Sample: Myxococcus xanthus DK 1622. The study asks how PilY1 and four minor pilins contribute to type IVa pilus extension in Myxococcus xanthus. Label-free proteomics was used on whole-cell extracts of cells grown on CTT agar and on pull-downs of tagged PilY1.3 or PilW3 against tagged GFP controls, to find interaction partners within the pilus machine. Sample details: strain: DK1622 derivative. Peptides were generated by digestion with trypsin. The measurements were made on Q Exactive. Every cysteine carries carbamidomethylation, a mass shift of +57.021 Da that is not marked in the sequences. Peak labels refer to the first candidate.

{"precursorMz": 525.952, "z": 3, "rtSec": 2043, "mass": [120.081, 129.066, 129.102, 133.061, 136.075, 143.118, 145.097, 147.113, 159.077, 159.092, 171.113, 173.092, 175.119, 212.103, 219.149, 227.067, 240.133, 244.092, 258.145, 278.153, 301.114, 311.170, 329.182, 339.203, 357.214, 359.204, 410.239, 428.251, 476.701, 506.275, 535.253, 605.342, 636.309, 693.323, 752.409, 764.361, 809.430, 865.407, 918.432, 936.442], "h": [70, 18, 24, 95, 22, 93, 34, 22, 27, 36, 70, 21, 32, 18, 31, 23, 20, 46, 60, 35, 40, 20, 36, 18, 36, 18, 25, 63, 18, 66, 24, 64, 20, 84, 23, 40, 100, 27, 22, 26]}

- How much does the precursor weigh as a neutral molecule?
  1574.834 Da, the result of (m/z minus 1.00728) times 3.

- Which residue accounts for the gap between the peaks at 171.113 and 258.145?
  The peaks are 87.032 apart, matching serine (S) with residue mass 87.032.

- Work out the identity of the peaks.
  int. AG = 129.066; y1-H2O = 129.102; a2 = 143.118; int. AT-CO = 145.097; y1 = 147.113; int. AS = 159.077; b2 = 171.113; int. AT = 173.092; b3-H2O = 240.133; b3 = 258.145; y2 = 278.153; b4-H2O = 311.170; b4 = 329.182; int. SAVV = 357.214; b5-H2O = 410.239; b5 = 428.251; y5 = 535.253; y7 = 693.323; y8 = 764.361; y9 = 865.407; y10-H2O = 918.432; y10 = 936.442

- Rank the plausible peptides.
  * VASAVVIATAGTGAEMK, probability 0.99
Likely interfering peptide: DQGFVFSPR, charge 2, m/z 526.76; its peaks: y1 = 175.119; b2 = 244.092; b3 = 301.114; y3 = 359.204; y4 = 506.275; y5 = 605.342; y6 = 752.409; y7 = 809.430